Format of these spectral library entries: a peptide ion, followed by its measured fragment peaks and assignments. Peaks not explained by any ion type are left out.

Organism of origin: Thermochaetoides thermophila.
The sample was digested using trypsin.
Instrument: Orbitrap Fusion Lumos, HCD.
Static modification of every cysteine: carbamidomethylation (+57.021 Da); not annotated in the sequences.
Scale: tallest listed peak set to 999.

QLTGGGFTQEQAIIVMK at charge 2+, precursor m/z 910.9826
213.159 : 85 IV internal
214.155 : 999 a2
224.139 : 143 b2-H2O
225.123 : 144 b2-NH3
242.149 : 510 b2
260.142 : 86 y2-H2O
278.153 : 646 y2
325.186 : 123 b3-H2O
326.171 : 172 b3-NH3
343.197 : 212 b3
377.221 : 694 y3
382.209 : 110 b4-H2O
383.192 : 125 b4-NH3
440.213 : 309 b5-NH3
490.305 : 687 y4
497.235 : 359 b6-NH3
603.389 : 288 y5
643.317 : 86 b7-H2O
674.426 : 252 y6
745.351 : 95 b8-NH3
802.485 : 198 y7
872.427 : 82 b9-H2O
901.976 : 733 parent-H2O++
931.527 : 480 y8
1001.467 : 118 b10-H2O
1002.456 : 109 b10-NH3
1042.564 : 144 y9-NH3
1059.585 : 441 y9
1160.633 : 780 y10
1200.563 : 334 b12-H2O
1218.581 : 95 b12
1307.697 : 311 y11
1313.648 : 327 b13-H2O
1331.653 : 111 b13
1364.719 : 214 y12
1421.743 : 187 y13
1426.728 : 223 b14-H2O
1478.764 : 510 y14
1525.807 : 92 b15-H2O
1579.812 : 656 y15
ID confidence: very high, 99%